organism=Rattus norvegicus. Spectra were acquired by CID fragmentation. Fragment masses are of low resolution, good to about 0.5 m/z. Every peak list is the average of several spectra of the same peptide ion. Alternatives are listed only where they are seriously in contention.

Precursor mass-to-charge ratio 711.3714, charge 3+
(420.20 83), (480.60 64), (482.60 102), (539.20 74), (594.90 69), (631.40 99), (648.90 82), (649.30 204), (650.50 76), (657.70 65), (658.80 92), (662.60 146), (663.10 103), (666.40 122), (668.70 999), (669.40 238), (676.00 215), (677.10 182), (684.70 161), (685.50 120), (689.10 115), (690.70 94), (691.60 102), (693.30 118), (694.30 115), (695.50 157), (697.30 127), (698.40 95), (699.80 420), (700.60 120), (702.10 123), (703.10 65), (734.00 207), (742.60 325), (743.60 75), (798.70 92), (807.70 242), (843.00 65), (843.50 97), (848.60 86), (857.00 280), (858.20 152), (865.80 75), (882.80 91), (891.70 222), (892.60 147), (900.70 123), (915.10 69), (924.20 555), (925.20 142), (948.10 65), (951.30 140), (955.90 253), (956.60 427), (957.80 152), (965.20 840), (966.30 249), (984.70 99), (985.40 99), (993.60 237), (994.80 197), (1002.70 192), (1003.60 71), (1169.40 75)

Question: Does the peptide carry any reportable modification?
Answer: None to report.

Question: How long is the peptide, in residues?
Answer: Length: 19 residues.

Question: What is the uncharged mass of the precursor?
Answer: 2131.092 Da, found by subtracting 1.00728 from the m/z and multiplying the difference by 3.

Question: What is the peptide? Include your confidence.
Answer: ERPHEGTRPVHAVFVSEGK
Match probability: 99%

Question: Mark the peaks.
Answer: 420.20: y4 | 648.90: b11(2+) | 666.40: y6 | 668.70: y18(3+) | 684.70: b12(2+) | 742.60: y14(2+) | 807.70: b14(2+) | 857.00: b15(2+) | 900.70: b16(2+) | 915.10: y17-H2O(2+) | 924.20: y17(2+) | 965.20: b17(2+)